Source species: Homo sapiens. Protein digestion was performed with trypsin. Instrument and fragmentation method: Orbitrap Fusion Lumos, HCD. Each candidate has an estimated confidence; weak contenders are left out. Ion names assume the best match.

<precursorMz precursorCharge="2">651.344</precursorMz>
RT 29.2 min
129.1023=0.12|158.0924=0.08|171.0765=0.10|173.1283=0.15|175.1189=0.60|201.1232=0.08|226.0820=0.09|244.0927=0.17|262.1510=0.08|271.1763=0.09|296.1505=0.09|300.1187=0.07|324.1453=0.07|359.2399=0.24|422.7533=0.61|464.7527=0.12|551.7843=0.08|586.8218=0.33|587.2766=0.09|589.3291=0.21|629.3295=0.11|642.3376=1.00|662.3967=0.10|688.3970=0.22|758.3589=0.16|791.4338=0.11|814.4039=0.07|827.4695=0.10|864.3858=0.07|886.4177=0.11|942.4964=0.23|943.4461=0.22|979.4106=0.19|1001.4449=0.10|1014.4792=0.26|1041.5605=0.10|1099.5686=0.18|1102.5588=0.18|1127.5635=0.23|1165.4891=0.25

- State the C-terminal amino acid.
  Arginine, i.e. R.

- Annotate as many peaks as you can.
  y1	175.1189
y3	359.2399
y5	589.3291
y6	688.3970
y7²⁺	422.7533
y10²⁺	586.8218
b2	244.0927
b7	814.4039
b8	943.4461
b9	1014.4792
b10	1127.5635
y1-NH3	158.0924
y2-NH3	271.1763
y7-NH3	827.4695
y8-NH3	942.4964
y9-NH3	1041.5605
b2-H2O	226.0820
a10	1099.5686
precursor-H2O²⁺	642.3376
VT-CO internal	173.1283
VT internal	201.1232

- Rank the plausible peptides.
  ENVDRVTEALR 99%